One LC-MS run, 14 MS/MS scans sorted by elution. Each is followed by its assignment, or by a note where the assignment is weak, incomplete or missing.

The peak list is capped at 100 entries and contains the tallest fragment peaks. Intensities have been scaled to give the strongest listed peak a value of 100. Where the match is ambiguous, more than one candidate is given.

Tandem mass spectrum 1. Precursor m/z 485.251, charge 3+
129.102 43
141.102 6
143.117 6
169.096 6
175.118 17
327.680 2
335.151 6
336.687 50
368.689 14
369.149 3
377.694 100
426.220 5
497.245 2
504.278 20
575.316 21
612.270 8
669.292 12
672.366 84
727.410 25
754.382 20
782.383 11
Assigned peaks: 175.118 -> y1 +R, 504.278 -> y4 +TVE, 575.316 -> y5 +A, 672.366 -> y6 +P, 336.687 -> y6^2, 369.149 -> b3 +RN[Ammonia-loss]D, 497.245 -> b4 +K, 612.270 -> b5 +D, 669.292 -> b6 +G, 335.151 -> b6^2, 782.383 -> b7 +I, 327.680 -> y6-H2O^2, 754.382 -> a7, 141.102 -> internal-PA-CO, 169.096 -> internal-PA
Ranking:
- RN[Ammonia-loss]DKDGIPATVER - favoured

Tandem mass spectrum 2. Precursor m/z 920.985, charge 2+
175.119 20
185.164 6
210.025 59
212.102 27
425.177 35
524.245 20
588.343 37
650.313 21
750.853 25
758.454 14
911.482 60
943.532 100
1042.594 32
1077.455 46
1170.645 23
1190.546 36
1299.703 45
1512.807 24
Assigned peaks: 175.119 -> y1 +R, 588.343 -> y5, 758.454 -> y7 +AV, 943.532 -> y9 +GQ, 1042.594 -> y10 +V, 1170.645 -> y11 +Q, 1299.703 -> y12 +E, 1512.807 -> y15 +GGV, 425.177 -> b5-NH3, 524.245 -> b6-NH3, 911.482 -> parent-H2O^2
Ranking:
- QAQGGVEQVGQAVTALQR at M+1 - probable

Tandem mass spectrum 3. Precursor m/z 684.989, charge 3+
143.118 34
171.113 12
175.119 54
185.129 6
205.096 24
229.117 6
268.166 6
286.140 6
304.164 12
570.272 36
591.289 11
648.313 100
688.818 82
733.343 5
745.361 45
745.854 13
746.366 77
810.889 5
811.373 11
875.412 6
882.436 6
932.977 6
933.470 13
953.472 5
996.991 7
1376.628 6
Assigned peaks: 175.119 -> y1 +R, 733.343 -> y6, 1376.628 -> y13, 688.818 -> y13^2, 745.361 -> y14^2 +I, 810.889 -> y15^2 +M, 875.412 -> y16^2 +E, 205.096 -> b2 +FG, 304.164 -> b3 +V, 143.118 -> internal-IG-CO, 171.113 -> internal-IG, 229.117 -> internal-VE, 286.140 -> internal-GVE
Ranking:
- FGVEMIGAN[Deamidated]ADTIDKAEDR - favoured

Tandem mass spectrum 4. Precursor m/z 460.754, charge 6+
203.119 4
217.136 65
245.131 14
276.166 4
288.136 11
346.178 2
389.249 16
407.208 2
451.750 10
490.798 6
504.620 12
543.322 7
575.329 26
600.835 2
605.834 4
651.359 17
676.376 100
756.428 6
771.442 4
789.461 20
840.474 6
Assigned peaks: 543.322 -> y9^2, 600.835 -> y10^2 +D, 651.359 -> y11^2 +T, 756.428 -> y13^2 +PI, 504.620 -> y13^3, 840.474 -> y15^2 +PA, 288.136 -> b3 +VMG, 203.119 -> a2
Ranking:
- VMGFIGGTADKPAPITDKEAEAILRR at M+3 - uncertain

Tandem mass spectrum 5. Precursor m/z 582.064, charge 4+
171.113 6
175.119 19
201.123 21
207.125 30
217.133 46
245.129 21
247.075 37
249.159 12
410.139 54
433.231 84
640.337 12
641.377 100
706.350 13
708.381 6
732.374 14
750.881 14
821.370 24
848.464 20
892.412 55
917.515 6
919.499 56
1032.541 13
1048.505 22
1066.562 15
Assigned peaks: nothing assigned
Ranking: no reliable match

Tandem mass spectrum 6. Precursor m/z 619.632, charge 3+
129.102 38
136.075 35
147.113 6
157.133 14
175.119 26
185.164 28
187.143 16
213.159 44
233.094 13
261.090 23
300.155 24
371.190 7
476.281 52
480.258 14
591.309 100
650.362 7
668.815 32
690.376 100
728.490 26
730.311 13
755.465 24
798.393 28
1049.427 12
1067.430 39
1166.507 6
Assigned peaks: 175.119 -> y1 +R, 476.281 -> y4 +SIT, 591.309 -> y5 +D, 690.376 -> y6 +V, 1067.430 -> b9, 1166.507 -> b10 +V, 730.311 -> b6-H2O, 1049.427 -> b9-H2O, 371.190 -> internal-DGVV
Ranking:
- EEGRFEFDGVVDSITR at M+1 - probable

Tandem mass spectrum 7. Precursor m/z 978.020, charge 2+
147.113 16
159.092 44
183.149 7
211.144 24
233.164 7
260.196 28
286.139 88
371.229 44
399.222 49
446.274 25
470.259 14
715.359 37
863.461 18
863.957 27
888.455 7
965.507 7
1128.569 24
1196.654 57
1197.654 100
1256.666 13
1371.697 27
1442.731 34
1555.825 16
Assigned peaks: 147.113 -> y1 +K, 260.196 -> y2 +L, 446.274 -> y3 +W, 965.507 -> y7, 1128.569 -> y8 +Y, 1256.666 -> y9 +K, 1371.697 -> y10 +D, 1442.731 -> y11 +A, 1555.825 -> y12 +L, 863.461 -> y14^2 +GI, 286.139 -> b3 +IDG, 399.222 -> b4 +I, 371.229 -> a4, 159.092 -> W immonium, 863.957 -> y14^2 isotope
Ranking:
- IDGILADKYVQYEWLK at M+1 - probable

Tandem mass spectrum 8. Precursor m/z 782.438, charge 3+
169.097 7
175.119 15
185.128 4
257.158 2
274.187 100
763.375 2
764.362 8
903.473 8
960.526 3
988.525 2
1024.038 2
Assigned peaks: 960.526 -> y10, 903.473 -> y18^2, 988.525 -> y20^2 +GL, 1024.038 -> y21^2 +A, 185.128 -> b2 +LA
Ranking:
- LALAGLPISAADKYPASLSGGMIK at M+1 - outside chance
- LALAGLPLSAADKYPASLSGGMIK at M+1 - outside chance
These differ only by I and L, which have the same mass.

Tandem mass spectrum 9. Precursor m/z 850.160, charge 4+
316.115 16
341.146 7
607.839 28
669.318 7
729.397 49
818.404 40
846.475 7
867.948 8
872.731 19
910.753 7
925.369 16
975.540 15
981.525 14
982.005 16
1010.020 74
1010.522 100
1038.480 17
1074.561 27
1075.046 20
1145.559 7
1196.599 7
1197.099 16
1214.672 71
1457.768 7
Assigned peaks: 818.404 -> y15^2, 867.948 -> y16^2 +V, 981.525 -> y19^2 +GGL, 1010.020 -> y20^2 +G, 1074.561 -> y21^2 +E, 1196.599 -> y23^2 +DE, 316.115 -> internal-EEG, 1010.522 -> y20^2 isotope, 1197.099 -> y23^2 isotope
Ranking:
- LTDFSPIAC[Carbamidomethyl]DEEGGGLVTQFDKDDVEAAGLVK at M+1 - uncertain

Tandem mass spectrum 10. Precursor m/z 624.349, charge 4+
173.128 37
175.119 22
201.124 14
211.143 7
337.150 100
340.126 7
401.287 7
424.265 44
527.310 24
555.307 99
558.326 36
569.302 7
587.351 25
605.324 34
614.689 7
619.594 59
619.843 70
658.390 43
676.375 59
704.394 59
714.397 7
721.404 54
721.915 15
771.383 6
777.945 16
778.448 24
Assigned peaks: 175.119 -> y1 +R, 401.287 -> y3 +LL, 587.351 -> y5 +AD, 658.390 -> y6 +A, 721.404 -> y14^2, 777.945 -> y15^2 +L, 676.375 -> y20^3, 337.150 -> b3-NH3, 619.594 -> parent-H2O^4, 619.843 -> parent-NH3^4, 778.448 -> y15^2 isotope
Ranking:
- QPQLADGTKLGLDAALDKAADLLR at M+1 - probable

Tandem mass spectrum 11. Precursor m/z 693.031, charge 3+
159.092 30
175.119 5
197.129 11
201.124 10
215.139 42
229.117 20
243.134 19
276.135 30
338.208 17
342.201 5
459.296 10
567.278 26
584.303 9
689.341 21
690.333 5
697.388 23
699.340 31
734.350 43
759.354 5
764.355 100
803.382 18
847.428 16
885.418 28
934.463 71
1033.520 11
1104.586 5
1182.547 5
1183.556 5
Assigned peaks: 459.296 -> y5, 734.350 -> y7 +C[Carbamidomethyl]D, 847.428 -> y8 +L, 934.463 -> y9 +S, 1033.520 -> y10 +V, 1104.586 -> y11 +A, 584.303 -> b5, 697.388 -> b6 +L, 567.278 -> b5-NH3
Ranking:
- QLENVLFQAVSLC[Carbamidomethyl]DGGVVK at M+1 - probable

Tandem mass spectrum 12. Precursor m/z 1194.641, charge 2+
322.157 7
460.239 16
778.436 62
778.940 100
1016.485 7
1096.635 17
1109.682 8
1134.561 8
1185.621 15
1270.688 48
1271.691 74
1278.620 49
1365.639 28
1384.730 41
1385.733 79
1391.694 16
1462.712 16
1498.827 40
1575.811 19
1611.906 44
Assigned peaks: 1134.561 -> y10, 1278.620 -> y12 +GS, 1391.694 -> y13 +I, 1462.712 -> y14 +A, 1575.811 -> y15 +L, 1109.682 -> b10, 1185.621 -> parent-NH3^2
Ranking:
- LKVGEWVLAIGSPFGFDHSVTK at M+1 - uncertain

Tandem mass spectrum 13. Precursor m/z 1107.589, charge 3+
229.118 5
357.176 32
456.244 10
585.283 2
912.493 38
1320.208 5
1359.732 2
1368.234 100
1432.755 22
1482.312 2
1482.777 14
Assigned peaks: 1368.234 -> y24^2, 1432.755 -> y25^2 +E, 229.118 -> b2 +DL, 357.176 -> b3 +Q, 456.244 -> b4 +V, 585.283 -> b5 +E, 1359.732 -> y24-NH3^2
Ranking:
- DLQVEPPTGLQASLRPYQQQGLNWLQALR at M+1 - uncertain

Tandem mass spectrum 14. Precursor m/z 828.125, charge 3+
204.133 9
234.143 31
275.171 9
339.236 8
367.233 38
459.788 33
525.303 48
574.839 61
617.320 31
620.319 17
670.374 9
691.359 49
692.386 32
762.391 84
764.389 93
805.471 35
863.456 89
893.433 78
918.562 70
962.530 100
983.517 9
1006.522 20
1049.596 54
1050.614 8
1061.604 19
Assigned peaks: 204.133 -> y2 +GK, 275.171 -> y3 +A, 617.320 -> y6 +DNL, 764.389 -> y7 +F, 863.456 -> y8 +V, 962.530 -> y9 +V, 1061.604 -> y10 +V, 367.233 -> b4, 692.386 -> b7 +PDI, 805.471 -> b8 +L, 918.562 -> b9 +L, 1049.596 -> b10 +M, 339.236 -> a4
Ranking:
- PLGVPDILLMVSDAVVVFDNLAGK - secure

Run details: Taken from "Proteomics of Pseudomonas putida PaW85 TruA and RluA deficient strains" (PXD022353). Taxonomy: Pseudomonas putida KT2440. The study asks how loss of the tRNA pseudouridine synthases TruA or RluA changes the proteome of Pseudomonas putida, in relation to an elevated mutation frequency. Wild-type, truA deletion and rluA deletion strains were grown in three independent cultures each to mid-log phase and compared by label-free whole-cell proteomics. Sample conditions: strain: PaW85 (KT2440 isogenic); material: whole cells; genotype: wild type; medium: M9 glucose + casamino acids; time: mid-log phase. Digested with trypsin. The mass spectrometer was LTQ Orbitrap XL.